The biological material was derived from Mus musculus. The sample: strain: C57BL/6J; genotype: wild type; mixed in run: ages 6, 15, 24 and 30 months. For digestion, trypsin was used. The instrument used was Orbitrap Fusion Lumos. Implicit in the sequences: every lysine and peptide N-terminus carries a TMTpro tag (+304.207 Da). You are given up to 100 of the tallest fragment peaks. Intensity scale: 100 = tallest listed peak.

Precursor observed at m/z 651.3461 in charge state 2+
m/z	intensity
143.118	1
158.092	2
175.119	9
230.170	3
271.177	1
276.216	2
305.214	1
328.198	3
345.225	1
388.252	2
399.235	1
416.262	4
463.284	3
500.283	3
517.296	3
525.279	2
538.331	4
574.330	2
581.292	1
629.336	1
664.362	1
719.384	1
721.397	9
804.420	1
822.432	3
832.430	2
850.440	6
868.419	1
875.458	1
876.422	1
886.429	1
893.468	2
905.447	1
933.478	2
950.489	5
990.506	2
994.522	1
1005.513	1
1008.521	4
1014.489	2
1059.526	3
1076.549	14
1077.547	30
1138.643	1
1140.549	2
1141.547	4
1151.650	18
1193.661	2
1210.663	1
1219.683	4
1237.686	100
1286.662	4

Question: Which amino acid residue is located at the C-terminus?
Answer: That is arginine (R).

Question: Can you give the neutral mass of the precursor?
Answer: 1300.678 Da = 2 × (m/z − 1.00728).

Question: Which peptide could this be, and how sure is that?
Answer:
1) M(+15.99)EFGTAGLR (0.99)

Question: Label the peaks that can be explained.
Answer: y1 (175.119) | y7 (721.397) | y8 (850.440) | b7-CH4SO (950.489) | y4 (416.262) | b2-CH4SO (517.296) | y3-NH3 (328.198) | b5-CH4SO (822.432) | y5-NH3 (500.283) | y1-NH3 (158.092) | y6 (574.330) | b6-CH4SO (893.468) | b7 (1014.489) | y8-H2O (832.430) | b2 (581.292) | y2-NH3 (271.177) | whole tag (305.214) | y4-NH3 (399.235) | b3-CH4SO (664.362) | y3 (345.225) | b5-H2O (868.419) | b5 (886.429)

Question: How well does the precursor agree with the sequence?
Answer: By calculation the m/z is 651.3458, which means an error of +0.5 ppm.

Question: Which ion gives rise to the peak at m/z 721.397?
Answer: The identity of the m/z 721.397 peak is y7: the last 7 residues (FGTAGLR), charge 1+.